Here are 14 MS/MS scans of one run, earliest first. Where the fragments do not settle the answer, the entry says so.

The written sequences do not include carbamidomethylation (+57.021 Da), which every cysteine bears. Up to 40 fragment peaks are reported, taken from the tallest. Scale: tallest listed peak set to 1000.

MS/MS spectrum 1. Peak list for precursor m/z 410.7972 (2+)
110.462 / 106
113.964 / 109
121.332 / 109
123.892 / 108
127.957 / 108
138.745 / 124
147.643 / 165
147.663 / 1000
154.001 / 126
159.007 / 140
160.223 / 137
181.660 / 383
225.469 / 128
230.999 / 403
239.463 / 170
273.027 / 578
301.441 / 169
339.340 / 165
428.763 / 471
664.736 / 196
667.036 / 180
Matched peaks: none
Likeliest peptide: no reliable match

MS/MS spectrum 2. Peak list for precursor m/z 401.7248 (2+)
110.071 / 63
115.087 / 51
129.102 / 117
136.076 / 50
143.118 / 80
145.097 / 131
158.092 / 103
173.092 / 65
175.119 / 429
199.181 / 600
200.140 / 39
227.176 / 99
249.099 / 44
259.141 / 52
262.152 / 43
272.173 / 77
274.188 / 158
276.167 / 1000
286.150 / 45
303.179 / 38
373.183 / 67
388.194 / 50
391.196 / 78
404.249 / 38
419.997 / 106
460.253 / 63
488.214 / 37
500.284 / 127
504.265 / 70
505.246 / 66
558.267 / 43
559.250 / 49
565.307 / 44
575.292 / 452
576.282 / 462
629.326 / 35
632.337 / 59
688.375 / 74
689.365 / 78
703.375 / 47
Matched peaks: [(175.12, "y1 +R"), (262.15, "y2 +S"), (576.28, "y5 +DAQ"), (689.37, "y6 +L"), (227.18, "b2 +IL"), (158.09, "y1-NH3"), (373.18, "y3-NH3"), (558.27, "y5-H2O"), (559.25, "y5-NH3"), (199.18, "a2")]
Likeliest peptide: ILDAQSR [low]

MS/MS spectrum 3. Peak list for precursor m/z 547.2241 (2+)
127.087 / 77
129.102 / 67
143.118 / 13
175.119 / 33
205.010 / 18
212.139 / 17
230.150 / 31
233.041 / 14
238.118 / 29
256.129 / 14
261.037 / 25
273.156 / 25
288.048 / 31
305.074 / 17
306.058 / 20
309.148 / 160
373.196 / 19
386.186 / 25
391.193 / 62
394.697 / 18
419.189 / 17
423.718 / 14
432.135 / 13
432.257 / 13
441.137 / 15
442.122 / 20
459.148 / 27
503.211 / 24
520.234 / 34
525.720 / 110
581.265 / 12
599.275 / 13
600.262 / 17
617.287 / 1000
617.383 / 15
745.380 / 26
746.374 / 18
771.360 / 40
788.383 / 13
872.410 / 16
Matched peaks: none
Likeliest peptide: unassigned

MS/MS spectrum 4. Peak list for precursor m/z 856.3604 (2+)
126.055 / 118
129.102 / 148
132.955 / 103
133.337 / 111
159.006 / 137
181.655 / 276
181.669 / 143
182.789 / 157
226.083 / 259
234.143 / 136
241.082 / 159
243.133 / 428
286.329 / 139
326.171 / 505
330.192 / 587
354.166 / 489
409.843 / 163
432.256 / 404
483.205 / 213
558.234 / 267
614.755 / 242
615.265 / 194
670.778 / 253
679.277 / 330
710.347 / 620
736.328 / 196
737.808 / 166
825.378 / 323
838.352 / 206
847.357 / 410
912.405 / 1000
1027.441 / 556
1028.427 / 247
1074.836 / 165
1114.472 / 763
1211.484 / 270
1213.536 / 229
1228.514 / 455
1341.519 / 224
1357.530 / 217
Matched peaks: none
Likeliest peptide: unassigned

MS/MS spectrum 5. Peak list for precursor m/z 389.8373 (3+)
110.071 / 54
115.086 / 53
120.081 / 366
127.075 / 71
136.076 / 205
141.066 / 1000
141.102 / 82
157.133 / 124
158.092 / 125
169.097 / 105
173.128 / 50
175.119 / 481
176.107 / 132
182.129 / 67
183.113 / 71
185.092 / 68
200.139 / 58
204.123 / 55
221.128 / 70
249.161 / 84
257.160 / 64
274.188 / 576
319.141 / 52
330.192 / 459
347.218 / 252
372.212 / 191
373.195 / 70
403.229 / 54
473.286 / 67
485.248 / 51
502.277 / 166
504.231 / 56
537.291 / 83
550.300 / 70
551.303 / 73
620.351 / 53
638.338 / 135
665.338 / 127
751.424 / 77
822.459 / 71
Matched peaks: none
Likeliest peptide: not identified

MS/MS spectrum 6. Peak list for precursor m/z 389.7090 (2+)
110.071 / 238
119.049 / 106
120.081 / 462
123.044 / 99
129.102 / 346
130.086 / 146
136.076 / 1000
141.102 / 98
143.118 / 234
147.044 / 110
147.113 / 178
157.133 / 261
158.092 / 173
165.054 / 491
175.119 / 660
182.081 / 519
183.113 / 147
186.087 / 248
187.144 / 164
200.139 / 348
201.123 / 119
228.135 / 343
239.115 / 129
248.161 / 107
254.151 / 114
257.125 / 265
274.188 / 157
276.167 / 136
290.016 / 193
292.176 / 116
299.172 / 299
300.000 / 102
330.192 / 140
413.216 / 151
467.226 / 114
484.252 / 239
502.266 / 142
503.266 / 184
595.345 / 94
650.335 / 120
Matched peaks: [(182.08, "y1 +Y"), (228.14, "b2 +NL"), (299.17, "b3 +A"), (413.22, "b4 +N"), (484.25, "b5 +A"), (467.23, "b5-NH3"), (200.14, "a2"), (257.13, "internal ANA"), (136.08, "imm Y")]
Likeliest peptide: NLANALY [medium]

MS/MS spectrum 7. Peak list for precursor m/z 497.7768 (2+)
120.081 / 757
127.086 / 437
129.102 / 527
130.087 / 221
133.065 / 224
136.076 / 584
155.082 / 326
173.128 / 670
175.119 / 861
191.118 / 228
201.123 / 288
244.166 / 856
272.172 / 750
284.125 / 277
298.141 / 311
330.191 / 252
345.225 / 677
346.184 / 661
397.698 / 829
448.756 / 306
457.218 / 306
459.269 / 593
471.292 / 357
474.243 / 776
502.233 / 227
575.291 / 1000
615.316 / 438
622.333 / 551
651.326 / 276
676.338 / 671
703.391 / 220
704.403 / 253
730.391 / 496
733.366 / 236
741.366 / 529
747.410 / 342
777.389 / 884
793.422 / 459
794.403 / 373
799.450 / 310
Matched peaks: none
Likeliest peptide: unidentified

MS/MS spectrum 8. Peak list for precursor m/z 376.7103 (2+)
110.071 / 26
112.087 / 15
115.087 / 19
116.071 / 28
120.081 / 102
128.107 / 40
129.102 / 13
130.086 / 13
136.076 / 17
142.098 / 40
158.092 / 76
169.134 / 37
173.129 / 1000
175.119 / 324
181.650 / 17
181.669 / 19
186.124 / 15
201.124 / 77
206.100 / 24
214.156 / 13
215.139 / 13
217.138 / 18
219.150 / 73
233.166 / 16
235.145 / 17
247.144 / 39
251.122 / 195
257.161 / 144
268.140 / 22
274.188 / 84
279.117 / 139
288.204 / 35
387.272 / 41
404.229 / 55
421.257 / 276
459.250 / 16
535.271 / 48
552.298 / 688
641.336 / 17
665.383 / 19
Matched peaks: none
Likeliest peptide: none found

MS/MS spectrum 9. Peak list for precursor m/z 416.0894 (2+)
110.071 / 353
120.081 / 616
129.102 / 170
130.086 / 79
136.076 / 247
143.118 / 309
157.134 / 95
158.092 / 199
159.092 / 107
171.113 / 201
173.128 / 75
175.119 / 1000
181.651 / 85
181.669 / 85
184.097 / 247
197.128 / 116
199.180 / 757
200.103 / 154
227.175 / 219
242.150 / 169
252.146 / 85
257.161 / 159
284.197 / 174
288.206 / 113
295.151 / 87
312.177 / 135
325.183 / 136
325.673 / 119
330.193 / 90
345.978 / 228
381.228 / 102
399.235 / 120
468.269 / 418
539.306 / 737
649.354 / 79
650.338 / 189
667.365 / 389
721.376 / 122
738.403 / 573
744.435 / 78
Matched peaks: none
Likeliest peptide: no peptide assigned

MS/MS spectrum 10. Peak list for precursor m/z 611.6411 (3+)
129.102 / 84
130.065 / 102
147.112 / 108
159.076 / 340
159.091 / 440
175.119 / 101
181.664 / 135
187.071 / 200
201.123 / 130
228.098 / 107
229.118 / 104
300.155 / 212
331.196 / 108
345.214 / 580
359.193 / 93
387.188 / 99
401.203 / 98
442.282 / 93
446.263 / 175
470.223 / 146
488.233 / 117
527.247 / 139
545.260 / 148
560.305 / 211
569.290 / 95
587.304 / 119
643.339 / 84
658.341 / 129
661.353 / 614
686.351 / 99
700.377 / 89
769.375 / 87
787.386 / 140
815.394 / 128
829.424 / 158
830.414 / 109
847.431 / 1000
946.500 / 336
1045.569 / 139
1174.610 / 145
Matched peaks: [(147.11, "y1 +K"), (345.21, "y3 +PT"), (446.26, "y4 +T"), (560.31, "y5 +N"), (661.35, "y6 +T"), (847.43, "y7 +W"), (946.50, "y8 +V"), (1045.57, "y9 +V"), (1174.61, "y10 +E"), (187.07, "b2 +DA"), (129.10, "y1-H2O"), (643.34, "y6-H2O"), (829.42, "y7-H2O"), (159.08, "a2"), (201.12, "internal EV-CO"), (229.12, "internal EV"), (300.16, "internal GIE"), (359.19, "internal TSGI"), (387.19, "internal SGIE"), (159.09, "imm W")]
Likeliest peptide: DANTSGIEVVWTNTPTK [high]
Molecular formula: C79H125N21O29
Backbone bonds with an ion: 10 of 16

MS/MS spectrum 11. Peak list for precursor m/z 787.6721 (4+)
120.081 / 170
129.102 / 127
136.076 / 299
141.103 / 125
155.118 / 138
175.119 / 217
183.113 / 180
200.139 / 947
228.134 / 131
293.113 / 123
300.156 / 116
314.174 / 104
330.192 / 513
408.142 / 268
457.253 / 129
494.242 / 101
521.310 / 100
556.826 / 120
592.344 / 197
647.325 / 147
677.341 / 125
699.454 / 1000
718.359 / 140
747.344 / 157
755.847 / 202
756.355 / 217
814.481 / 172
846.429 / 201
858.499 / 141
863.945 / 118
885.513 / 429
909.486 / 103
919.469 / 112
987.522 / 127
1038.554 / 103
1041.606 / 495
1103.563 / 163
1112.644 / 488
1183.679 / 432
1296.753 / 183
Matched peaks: none
Likeliest peptide: unassigned
Some peaks fit a peptide that may have been co-isolated: NLPAGHGLNAQTGVYEDLLAAGVADPVKVTR [z=4] - y1 175.12, b2 228.13, b7 647.33, y6 699.45, y7 814.48, y8 885.51, y10 1041.61, y11 1112.64, y12 1183.68

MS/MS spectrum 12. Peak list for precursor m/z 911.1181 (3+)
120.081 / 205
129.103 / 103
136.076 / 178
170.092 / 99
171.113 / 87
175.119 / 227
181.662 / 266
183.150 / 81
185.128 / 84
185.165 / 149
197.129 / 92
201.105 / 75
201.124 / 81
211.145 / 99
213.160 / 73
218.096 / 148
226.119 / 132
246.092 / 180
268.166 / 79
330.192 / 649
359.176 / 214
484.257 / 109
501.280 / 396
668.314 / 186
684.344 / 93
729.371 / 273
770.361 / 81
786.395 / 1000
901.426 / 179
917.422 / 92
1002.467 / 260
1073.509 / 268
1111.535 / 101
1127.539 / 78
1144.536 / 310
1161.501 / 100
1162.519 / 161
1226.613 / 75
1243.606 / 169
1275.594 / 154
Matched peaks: none
Likeliest peptide: no reliable match
Some peaks fit a peptide that may have been co-isolated: NMITGAAQMDGAILVVAATDGPMPQTR [z=3] - y1 175.12, b2 246.09, b3 359.18, y4 501.28, y6 729.37, y7 786.40, y9 1002.47, y10 1073.51, y11 1144.54, b12 1161.50, y12 1243.61

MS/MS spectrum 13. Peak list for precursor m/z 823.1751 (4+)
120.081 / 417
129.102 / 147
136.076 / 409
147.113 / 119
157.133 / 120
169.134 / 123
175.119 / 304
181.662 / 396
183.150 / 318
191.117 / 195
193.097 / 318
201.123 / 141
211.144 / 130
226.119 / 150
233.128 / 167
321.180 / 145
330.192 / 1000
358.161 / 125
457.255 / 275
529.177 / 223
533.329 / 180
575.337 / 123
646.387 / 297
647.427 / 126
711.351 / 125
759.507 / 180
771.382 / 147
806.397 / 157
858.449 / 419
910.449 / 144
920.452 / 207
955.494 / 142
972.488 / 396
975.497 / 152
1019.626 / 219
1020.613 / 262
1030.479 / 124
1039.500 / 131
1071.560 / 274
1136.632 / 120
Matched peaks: none
Likeliest peptide: none found

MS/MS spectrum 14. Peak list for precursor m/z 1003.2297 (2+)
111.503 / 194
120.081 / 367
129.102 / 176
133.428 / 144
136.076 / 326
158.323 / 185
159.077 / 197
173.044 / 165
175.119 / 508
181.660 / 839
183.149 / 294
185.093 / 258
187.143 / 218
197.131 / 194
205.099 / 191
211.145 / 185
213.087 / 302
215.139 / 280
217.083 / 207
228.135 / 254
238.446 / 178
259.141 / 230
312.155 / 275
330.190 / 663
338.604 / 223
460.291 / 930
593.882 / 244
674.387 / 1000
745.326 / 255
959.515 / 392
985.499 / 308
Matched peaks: none
Likeliest peptide: no reliable match

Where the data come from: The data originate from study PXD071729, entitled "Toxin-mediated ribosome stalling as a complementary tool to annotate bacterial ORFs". The sample analysed here came from Mycobacterium tuberculosis H37Rv. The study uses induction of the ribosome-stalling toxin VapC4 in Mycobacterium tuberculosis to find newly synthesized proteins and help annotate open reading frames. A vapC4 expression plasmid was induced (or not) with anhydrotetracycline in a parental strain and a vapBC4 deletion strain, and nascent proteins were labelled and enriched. The enzyme used for digestion was trypsin. Instrument | Orbitrap Eclipse.